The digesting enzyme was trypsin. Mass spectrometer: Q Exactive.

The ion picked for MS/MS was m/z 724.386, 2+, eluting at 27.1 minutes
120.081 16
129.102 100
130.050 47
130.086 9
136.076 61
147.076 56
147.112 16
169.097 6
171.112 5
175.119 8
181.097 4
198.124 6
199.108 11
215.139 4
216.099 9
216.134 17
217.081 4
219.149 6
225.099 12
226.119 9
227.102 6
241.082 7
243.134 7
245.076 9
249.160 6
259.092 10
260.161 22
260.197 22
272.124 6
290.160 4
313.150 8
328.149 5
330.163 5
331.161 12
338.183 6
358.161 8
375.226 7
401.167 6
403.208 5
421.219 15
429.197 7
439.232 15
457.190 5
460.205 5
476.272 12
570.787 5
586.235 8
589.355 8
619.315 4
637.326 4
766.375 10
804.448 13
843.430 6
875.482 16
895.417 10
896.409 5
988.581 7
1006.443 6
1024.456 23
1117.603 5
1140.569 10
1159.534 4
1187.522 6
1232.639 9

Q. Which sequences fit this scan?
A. SKDELASQLTDLK (prob. 99%)

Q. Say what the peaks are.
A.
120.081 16 ?
129.102 100 y1-H2O
130.050 47 ?
130.086 9 y1-NH3
136.076 61 ?
147.076 56 ?
147.112 16 y1
169.097 6 ?
171.112 5 ?
175.119 8 ?
181.097 4 ?
198.124 6 b2-H2O
199.108 11 b2-NH3
215.139 4 ?
216.099 9 ?
216.134 17 b2
217.081 4 ?
219.149 6 ?
225.099 12 ?
226.119 9 ?
227.102 6 ?
241.082 7 ?
243.134 7 ?
245.076 9 ?
249.160 6 ?
259.092 10 ?
260.161 22 ?
260.197 22 y2
272.124 6 ?
290.160 4 ?
313.150 8 b3-H2O
328.149 5 ?
330.163 5 int. LTD
331.161 12 b3
338.183 6 ?
358.161 8 int. DEL
375.226 7 y3
401.167 6 ?
403.208 5 ?
421.219 15 ?
429.197 7 int. DELA
439.232 15 ?
457.190 5 ?
460.205 5 b4
476.272 12 y4
570.787 5 ?
586.235 8 ?
589.355 8 y5
619.315 4 ?
637.326 4 ?
766.375 10 ?
804.448 13 y7
843.430 6 ?
875.482 16 y8
895.417 10 ?
896.409 5 ?
988.581 7 ?
1006.443 6 ?
1024.456 23 ?
1117.603 5 y10
1140.569 10 ?
1159.534 4 ?
1187.522 6 ?
1232.639 9 y11

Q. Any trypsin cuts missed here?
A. 1 found, after K2.

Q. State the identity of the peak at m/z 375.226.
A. Ion: y3. m/z: 375.226. Corresponds to the last 3 residues (DLK), charge 1+.

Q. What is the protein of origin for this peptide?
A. 60S ribosomal protein-like protein L35 (AA0117_g150, A0A177DRK0, Alternaria alternata), residues 15 to 27.